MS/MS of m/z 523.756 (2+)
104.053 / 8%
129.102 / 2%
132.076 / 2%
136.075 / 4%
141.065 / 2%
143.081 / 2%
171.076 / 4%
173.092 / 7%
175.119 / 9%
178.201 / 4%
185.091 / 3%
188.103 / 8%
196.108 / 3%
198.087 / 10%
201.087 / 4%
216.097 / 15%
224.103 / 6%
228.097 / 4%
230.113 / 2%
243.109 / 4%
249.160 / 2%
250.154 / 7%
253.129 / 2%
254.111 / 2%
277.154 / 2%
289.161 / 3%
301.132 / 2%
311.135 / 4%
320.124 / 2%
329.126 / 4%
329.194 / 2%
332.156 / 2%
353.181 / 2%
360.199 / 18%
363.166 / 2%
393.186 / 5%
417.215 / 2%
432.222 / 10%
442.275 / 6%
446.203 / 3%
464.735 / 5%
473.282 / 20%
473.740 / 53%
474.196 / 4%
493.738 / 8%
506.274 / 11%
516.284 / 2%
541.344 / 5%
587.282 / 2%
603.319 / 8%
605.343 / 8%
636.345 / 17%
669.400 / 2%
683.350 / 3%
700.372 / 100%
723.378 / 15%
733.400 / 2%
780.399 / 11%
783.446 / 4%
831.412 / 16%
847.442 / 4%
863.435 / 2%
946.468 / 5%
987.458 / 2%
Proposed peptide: NTMPSVNQR [99%]
Mods: none
Formula: C41H71N15O15S
Calculated mass: 1045.4975 Da
Intensity explained: 37%
Bond coverage: 6 of 8
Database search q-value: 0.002
Neutral mass: 1045.497 Da
Ions assigned: 175.119 [y(1) +R] | 417.215 [y(3) +NQ] | 516.284 [y(4) +V] | 603.319 [y(5) +S] | 700.372 [y(6) +P] | 831.412 [y(7) +M] | 216.097 [b(2) +NT] | 683.350 [y(6)-NH3] | 198.087 [b(2)-H2O] | 329.126 [b(3)-H2O] | 188.103 [a(2)] | 104.053 [imm M]

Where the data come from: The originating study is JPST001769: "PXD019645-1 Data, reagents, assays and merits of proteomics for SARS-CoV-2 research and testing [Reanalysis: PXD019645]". Peptides were produced with trypsin as the protease. Mass spectrometer used: Orbitrap Fusion Lumos.